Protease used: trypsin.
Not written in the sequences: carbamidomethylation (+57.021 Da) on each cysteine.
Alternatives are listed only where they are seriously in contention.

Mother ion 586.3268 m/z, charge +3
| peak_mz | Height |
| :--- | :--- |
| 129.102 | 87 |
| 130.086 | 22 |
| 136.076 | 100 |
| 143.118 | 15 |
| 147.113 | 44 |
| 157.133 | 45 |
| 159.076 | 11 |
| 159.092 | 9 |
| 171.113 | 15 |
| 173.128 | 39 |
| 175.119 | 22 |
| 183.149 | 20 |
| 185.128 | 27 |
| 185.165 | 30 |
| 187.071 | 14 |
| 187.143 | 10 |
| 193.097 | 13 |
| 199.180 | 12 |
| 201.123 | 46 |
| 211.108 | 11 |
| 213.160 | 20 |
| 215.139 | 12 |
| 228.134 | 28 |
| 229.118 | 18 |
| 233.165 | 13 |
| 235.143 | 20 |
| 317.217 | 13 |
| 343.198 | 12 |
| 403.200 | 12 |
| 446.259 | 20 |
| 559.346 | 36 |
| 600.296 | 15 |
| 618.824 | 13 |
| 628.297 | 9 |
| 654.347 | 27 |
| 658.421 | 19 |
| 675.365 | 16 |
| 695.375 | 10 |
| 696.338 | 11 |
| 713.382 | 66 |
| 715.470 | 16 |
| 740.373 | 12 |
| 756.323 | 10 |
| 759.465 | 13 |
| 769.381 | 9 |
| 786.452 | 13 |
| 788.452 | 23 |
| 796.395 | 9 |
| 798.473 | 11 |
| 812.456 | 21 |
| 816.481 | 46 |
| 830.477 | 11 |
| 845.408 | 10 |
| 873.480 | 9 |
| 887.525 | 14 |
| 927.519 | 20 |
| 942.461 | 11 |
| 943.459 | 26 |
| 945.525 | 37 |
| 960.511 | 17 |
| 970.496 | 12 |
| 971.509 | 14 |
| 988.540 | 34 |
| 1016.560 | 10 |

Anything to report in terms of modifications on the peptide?
No reportable modification.

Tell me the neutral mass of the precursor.
The expression (m/z − 1.00728) × 3 evaluates to 1755.959 Da.

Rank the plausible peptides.
1. IKEADGVVEGTVIEAVK (almost certain)

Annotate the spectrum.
[(129.10, "y1-H2O"), (130.09, "y1-NH3"), (147.11, "y1"), (317.22, "y3"), (446.26, "y4"), (559.35, "y5"), (658.42, "y6"), (695.38, "b7-H2O"), (713.38, "b7"), (759.47, "y7"), (798.47, "y8-H2O"), (812.46, "b8"), (816.48, "y8"), (927.52, "y9-H2O"), (945.53, "y9")]

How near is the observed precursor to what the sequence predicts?
Taking 586.3279 as the calculated m/z, the error equals -1.9 ppm.

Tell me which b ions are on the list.
b7 and b8.